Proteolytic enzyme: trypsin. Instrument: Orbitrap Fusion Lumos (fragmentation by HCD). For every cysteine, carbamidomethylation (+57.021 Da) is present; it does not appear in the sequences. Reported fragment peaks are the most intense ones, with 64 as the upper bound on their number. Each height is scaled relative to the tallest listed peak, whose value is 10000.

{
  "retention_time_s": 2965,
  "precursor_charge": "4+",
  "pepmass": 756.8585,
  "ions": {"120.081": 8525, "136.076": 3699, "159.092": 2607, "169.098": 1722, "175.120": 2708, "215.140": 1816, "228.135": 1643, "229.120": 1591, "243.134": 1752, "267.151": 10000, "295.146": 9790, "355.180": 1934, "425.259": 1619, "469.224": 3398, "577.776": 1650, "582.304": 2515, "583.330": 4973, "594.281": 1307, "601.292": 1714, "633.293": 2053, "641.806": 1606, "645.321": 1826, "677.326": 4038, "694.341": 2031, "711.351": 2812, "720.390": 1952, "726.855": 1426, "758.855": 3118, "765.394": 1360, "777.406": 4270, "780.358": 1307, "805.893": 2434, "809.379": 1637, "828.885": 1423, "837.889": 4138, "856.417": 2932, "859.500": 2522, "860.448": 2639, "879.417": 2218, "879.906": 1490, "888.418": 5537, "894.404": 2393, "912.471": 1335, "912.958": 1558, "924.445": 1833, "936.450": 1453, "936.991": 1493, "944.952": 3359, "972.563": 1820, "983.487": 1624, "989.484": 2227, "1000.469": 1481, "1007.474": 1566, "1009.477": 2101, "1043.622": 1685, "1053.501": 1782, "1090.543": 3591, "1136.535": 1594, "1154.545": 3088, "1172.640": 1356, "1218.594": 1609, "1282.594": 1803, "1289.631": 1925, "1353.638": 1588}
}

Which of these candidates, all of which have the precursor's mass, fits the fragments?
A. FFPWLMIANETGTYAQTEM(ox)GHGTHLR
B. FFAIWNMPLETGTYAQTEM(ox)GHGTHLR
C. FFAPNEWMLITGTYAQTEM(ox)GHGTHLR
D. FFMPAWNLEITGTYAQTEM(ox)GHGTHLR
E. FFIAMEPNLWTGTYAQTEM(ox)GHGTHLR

D fits best.

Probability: 99%
Peak assignments: 267.151 (a2), 295.146 (b2), 120.081 (imm. F), 888.418 (y16^2), 583.330 (y5), 777.406 (y7), 837.889 (y15^2), 677.326 (y12^2), 136.076 (imm. Y), 1090.543 (y10-CH4SO), 469.224 (internal PAWN), 944.952 (y17^2), 758.855 (y13^2), 1154.545 (y10), 856.417 (y16-CH4SO^2), 711.351 (internal PAWNLE), 175.120 (y1), 860.448 (y8-CH4SO), 159.092 (imm. W), 582.304 (internal PAWNL), 805.893 (y15-CH4SO^2), 894.404 (b7), 989.484 (b8-H2O), 879.417 (y16-H2O^2), 1009.477 (y18^2), 633.293 (y11-NH3^2), 720.390 (y6), 355.180 (internal PAW), 924.445 (y8), 645.321 (y12-CH4SO^2), 215.140 (internal IT), 1282.594 (y11), 1053.501 (y9), 243.134 (internal LE), 169.098 (internal PA), 577.776 (y10^2), 228.135 (internal NL), 809.379 (y14^2), 425.259 (y3), 641.806 (y11^2), 1136.535 (b9), 1353.638 (y12), 1007.474 (b8), 912.958 (y17-CH4SO^2), 879.906 (y16-NH3^2), 1000.469 (y18-H2O^2), 936.450 (y17-NH3^2), 726.855 (y13-CH4SO^2), 828.885 (y15-H2O^2), 594.281 (b5), 780.358 (b6)